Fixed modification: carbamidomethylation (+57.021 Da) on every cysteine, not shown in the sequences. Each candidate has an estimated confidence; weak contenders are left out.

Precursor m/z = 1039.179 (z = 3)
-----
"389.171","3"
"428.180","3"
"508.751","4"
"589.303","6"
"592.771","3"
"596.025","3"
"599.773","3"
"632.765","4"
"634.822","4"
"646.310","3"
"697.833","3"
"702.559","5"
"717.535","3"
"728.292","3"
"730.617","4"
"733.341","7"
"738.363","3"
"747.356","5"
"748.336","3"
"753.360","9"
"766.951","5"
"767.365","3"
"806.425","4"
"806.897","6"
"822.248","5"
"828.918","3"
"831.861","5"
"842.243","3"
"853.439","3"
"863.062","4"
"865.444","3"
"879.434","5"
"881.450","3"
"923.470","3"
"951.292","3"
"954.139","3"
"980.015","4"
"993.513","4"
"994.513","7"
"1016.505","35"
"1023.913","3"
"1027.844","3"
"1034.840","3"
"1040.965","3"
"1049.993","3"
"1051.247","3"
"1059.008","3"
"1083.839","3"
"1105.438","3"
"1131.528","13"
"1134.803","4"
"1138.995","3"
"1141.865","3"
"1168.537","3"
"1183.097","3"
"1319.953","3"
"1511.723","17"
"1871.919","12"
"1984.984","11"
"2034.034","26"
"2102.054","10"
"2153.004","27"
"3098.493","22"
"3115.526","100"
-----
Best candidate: ENPSEKDVNQGTLVVFNLDPSVSNEDLR, very likely, 90%
Chemical formula: C132H211N37O50
Backbone bonds with an ion: 10 of 27
Identified fragments:
* 428.180 = b4
* 508.751 = y9^2
* 599.773 = b11^2
* 646.310 = y5
* 697.833 = b13-H2O^2
* 733.341 = y6
* 747.356 = b14-H2O^2
* 753.360 = y13^2
* 879.434 = b16^2
* 1016.505 = y9
* 1131.528 = y10
* 1183.097 = b22-H2O^2
* 1511.723 = b14
* 1871.919 = b17
* 1984.984 = b18

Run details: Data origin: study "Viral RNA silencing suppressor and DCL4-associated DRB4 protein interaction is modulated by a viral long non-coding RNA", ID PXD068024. The sample derives from Nicotiana benthamiana. Conditions of this sample: material: leaf; treatment: TurboID-EYFP-p14 (bait); extract: streptavidin enrichment of biotinylated proteins; dose: 200 µM biotin; time: 40 h post-infiltration plus 6 h biotin; method: timsTOF Pro 2, DDA. Cleavage enzyme: trypsin.